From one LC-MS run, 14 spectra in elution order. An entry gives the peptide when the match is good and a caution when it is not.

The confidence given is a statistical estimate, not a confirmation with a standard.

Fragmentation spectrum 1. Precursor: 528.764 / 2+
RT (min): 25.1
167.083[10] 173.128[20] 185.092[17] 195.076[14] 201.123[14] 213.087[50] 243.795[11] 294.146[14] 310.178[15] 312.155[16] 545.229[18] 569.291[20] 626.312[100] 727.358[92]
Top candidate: ETVTGTGTYK [high]
Elemental formula: C45H73N11O18; Bond coverage: 4 of 9; From protein: RNA helicase (THAPSDRAFT_21498, B8BVK5); Position in protein: 10-19; Stretches of unproven order: E1-V3, T6-T8, Y9-K10
Annotated peaks:
310.178 y2
569.291 y5
626.312 y6
727.358 y7
213.087 b2-18
312.155 b3-18
173.128 internal-TV-28
201.123 internal-TV

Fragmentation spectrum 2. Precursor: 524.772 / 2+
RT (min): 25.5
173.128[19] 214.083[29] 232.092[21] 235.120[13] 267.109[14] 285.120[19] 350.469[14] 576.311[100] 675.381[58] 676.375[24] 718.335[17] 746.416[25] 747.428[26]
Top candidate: SGSAAVSASVGR [high]
Elemental formula: C41H73N15O17; Bond coverage: 5 of 11; From protein: ATP synthase subunit beta (THAPS_41256, B5YP88); Position in protein: 17-28; Stretches of unproven order: S1-S3, S7-S9, V10-R12
Annotated peaks:
576.311 y6
675.381 y7
746.416 y8
232.092 b3
718.335 b9
214.083 b3-18
285.120 b4-18

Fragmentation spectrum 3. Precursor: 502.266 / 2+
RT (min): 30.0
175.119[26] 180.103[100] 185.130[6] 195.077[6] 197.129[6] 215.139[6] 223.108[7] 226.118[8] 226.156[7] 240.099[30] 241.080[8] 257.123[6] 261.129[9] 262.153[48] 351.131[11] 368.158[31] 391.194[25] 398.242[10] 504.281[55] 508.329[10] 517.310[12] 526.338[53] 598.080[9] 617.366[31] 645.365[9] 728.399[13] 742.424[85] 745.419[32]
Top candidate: EQQIIESR at M+1 [very high]
Elemental formula: C41H71N13O16; Bond coverage: 6 of 7; From protein: Uncharacterized protein (THAPSDRAFT_23024, B8C5C2); Position in protein: 53-60; Stretches of unproven order: E1-Q2
Annotated peaks:
175.119 y1
262.153 y2
391.194 y3
504.281 y4
617.366 y5
745.419 y6
728.399 y6-17
240.099 b2-18
241.080 b2-17
368.158 b3-18
257.123 internal-QQ

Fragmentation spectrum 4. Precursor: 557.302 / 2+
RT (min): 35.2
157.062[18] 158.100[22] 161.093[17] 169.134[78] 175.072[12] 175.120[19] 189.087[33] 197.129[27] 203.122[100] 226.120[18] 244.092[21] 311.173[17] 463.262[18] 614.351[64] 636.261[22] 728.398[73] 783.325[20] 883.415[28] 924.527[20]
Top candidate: STPVNPQLEK at M+1 [moderate]
Annotated peaks:
614.351 y5
728.398 y6
924.527 y8
189.087 b2
161.093 a2
311.173 internal-PVN

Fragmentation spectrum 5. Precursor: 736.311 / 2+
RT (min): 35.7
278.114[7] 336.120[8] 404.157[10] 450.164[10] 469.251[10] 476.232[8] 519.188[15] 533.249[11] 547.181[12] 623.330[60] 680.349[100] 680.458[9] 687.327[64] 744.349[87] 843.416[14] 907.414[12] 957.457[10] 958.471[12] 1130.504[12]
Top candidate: GGYGDNYGPGGGPM(ox)R at M+1 [high] or GGYGDNYGPGGGP(ox)MR at M+1 [very low]
Too few site-determining ions to place the modification firmly.
Elemental formula: C61H87N19O22S; Bond coverage: 7 of 14; From protein: Uncharacterized protein (THAPSDRAFT_4225, B8C199); Position in protein: 273-287; Stretches of unproven order: G1-Y3, G4-D5, P9-G10, G12-R15
Annotated peaks for the leading candidate:
476.232 y4
533.249 y5
687.327 y7
744.349 y8
907.414 y9
278.114 b3
450.164 b5
469.251 y5-64
623.330 y7-64
680.349 y8-64
843.416 y9-64
957.457 y10-64
547.181 b6-17
336.120 internal-YGD

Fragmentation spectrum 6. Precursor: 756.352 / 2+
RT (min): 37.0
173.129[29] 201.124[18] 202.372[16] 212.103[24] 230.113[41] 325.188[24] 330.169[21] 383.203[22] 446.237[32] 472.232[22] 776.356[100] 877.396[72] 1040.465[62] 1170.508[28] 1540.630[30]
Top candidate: AASLEYTGGTDANNK [high]
Elemental formula: C62H98N18O26; Bond coverage: 5 of 14; From protein: AAA+ ATPase domain-containing protein (THAPSDRAFT_270323, B8C163); Position in protein: 43-57; Stretches of unproven order: A1-S3, L4-E5, G8-D11, A12-K15
Annotated peaks:
446.237 y4
776.356 y8
877.396 y9
1040.465 y10
230.113 b3
472.232 b5
212.103 b3-18
325.188 b4-18
173.129 internal-SL-28
201.124 internal-SL
330.169 internal-SLE

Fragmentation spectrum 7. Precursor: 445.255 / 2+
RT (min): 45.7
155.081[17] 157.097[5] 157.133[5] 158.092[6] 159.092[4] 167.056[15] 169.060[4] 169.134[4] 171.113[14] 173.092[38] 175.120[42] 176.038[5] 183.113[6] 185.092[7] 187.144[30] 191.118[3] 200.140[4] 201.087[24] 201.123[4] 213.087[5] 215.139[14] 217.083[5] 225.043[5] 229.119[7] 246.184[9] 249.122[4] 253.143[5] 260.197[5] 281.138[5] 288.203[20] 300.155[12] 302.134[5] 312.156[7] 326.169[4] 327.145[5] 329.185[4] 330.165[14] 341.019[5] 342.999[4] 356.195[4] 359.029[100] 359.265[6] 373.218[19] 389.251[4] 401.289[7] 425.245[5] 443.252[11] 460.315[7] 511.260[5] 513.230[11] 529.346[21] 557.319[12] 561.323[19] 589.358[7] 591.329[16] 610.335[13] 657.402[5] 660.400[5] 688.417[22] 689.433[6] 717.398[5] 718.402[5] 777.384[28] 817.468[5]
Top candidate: AEVETLVK at M+1 [very high]
Elemental formula: C39H69N9O14; Bond coverage: 6 of 7; From protein: EF-hand domain-containing protein (THAPSDRAFT_3085, B8BWR9); Position in protein: 761-768; Stretches of unproven order: V7-K8
Annotated peaks:
246.184 y2
359.265 y3
460.315 y4
589.358 y5
688.417 y6
817.468 y7
201.087 b2
300.155 b3
173.092 a2

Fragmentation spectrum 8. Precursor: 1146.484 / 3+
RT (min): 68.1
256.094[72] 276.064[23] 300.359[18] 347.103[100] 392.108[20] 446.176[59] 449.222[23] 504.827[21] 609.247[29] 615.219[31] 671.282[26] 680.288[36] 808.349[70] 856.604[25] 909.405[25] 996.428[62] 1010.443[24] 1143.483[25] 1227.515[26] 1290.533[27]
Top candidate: DC(cam)AVATANPQC(cam)GGNPSDLSTQM(ox)FSTGAAC(cam)C(cam)AAK at M+3 [moderate]
Annotated peaks:
449.222 y4
609.247 y5
680.288 y6
808.349 y8
909.405 y9
996.428 y10
1143.483 y11
1290.533 y12
276.064 b2
347.103 b3
446.176 b4
671.282 b7-18
1010.443 b10-18
392.108 internal-AC(cam)C(cam)

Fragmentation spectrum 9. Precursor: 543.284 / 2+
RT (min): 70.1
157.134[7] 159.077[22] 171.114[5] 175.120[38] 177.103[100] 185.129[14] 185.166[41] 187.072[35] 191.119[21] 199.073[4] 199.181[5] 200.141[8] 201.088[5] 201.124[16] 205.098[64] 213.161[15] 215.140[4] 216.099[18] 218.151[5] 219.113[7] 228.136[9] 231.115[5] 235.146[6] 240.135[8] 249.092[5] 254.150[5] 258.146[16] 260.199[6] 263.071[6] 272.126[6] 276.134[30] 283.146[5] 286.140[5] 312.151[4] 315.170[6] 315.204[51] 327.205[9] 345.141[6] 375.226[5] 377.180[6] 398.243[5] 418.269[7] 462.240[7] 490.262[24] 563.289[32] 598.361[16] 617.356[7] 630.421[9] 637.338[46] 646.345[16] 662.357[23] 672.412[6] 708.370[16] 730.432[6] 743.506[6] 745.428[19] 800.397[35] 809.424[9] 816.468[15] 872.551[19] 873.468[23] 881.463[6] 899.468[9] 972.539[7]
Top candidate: GFAFVTM(ox)PAK at M+1 [very high]
Elemental formula: C51H77N11O13S; Bond coverage: 7 of 9; From protein: RRM domain-containing protein (THAPSDRAFT_20223, B8CAB9); Position in protein: 41-50; Stretches of unproven order: G1-F2, A9-K10
Annotated peaks:
218.151 y2
315.204 y3
462.240 y4
563.289 y5
662.357 y6
809.424 y7
205.098 b2
276.134 b3
200.141 y2-18
201.124 y2-17
398.243 y4-64
598.361 y6-64
745.428 y7-64
816.468 y8-64
177.103 a2

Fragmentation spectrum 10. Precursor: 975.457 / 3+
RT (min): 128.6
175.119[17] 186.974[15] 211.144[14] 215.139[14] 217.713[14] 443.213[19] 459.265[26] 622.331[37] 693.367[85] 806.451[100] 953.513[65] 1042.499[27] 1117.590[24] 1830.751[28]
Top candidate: VDFLFALGDDHC(cam)DEPM(ox)LSVMRQVGR at M+1 [very low] or VDFLFALGDDHC(cam)DEPMLSVM(ox)RQVGR at M+1 [very low]
Too few site-determining ions to place the modification firmly.
Annotated peaks for the leading candidate:
175.119 y1
459.265 y4
622.331 b5
693.367 b6
806.451 b7

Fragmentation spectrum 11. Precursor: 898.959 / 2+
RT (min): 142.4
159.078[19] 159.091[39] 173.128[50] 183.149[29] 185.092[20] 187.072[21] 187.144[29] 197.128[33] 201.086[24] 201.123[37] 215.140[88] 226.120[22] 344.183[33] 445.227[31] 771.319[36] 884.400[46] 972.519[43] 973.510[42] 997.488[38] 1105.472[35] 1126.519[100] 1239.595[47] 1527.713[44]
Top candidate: ITTELIEIISGASALED with a sodium ion in place of a proton (+21.982 Da); the site is not settled [low]
Annotated peaks:
771.319 y8
884.400 y9
997.488 y10
1126.519 y11
1239.595 y12
215.140 b2
445.227 b4
197.128 b2-18
187.144 a2
159.078 internal-AS
173.128 internal-IS-28
201.123 internal-IS
344.183 internal-TEL

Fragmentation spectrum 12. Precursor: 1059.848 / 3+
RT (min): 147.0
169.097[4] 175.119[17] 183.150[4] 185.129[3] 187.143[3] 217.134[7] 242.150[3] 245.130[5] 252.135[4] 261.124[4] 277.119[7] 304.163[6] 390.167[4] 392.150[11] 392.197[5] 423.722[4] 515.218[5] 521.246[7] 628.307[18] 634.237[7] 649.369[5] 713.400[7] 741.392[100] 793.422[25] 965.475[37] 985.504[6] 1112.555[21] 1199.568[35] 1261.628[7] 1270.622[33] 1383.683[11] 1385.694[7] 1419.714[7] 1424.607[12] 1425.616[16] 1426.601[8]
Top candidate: NREDLIPFFESASSEALASFGDGSVFVER at M+1 [very high]
Elemental formula: C141H210N36O48; Bond coverage: 15 of 28; From protein: Pyruvate carboxylase (THAPSDRAFT_269908, B8CE42); Position in protein: 170-198; Stretches of unproven order: N1-D4, P7-F8, F9-E10, S11-A12, S13-A16, G21-D22, G23-S24, V25-V27
Annotated peaks:
175.119 y1
304.163 y2
649.369 y5
793.422 y7
965.475 y9
1112.555 y10
1199.568 y11
1270.622 y12
1383.683 y13
515.218 b4
628.307 b5
741.392 b6
985.504 b8
1261.628 b10
1419.714 b12
713.400 a6
185.129 internal-AL
217.134 internal-PF-28
245.130 internal-PF
277.119 internal-FE
392.197 internal-PFF

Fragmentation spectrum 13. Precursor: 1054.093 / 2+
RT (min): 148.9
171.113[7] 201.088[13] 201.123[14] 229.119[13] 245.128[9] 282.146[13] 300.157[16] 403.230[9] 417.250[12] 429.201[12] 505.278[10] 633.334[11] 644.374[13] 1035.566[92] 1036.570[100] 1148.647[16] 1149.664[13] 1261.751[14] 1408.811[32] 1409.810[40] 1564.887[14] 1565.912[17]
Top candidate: EVAEIGVFLIPFFLQGAGAK at M+1 [very high]
Elemental formula: C102H156N22O26; Bond coverage: 10 of 19; Stretches of unproven order: E1-V2, G6-V7, P11-F13, L14-Q15, G16-K20
Annotated peaks:
403.230 y5
644.374 y7
1035.566 y10
1148.647 y11
1261.751 y12
1408.811 y13
1564.887 y15
229.119 b2
300.157 b3
429.201 b4
282.146 b3-18
201.123 a2
171.113 internal-VA
201.088 internal-AE
245.128 internal-PF
417.250 internal-IGVF
1036.570 y10 isotope
1409.810 y13 isotope

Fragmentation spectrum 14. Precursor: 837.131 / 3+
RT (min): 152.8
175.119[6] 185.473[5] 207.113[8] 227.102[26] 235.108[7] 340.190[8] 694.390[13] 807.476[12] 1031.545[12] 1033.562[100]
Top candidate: YALEDILNVFAIIPEIAATIYR at M+1 [high]
Elemental formula: C119H186N26O33; Bond coverage: 6 of 21; From protein: Citrate synthase (CSN1, B8CEG2); Position in protein: 202-223; Stretches of unproven order: Y1-A2, L3-V9, F10-I13, P14-E15, A17-Y21
Annotated peaks:
175.119 y1
694.390 y6
807.476 y7
1033.562 y9
235.108 b2
1031.545 b9
207.113 a2
227.102 internal-PE
340.190 internal-IPE

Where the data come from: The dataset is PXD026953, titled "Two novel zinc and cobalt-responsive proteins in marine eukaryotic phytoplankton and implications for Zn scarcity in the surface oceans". Log-phase biomass pooled from duplicate cultures; SDS/HEPES lysis, DTT/iodoacetamide, magnetic bead (SP3-like) cleanup, overnight trypsin digestion; reverse-phase LC-MS/MS on a Q Exactive, technical triplicate injections, spectral counting. Recorded for this sample: organism: Thalassiosira pseudonana; strain: CCMP1335; material: whole cells; treatment: cobalt added (no zinc); time: log phase; medium: EDTA-buffered trace metal seawater medium. Proteins were proteolysed with trypsin. Mass spectrometer used: Q Exactive.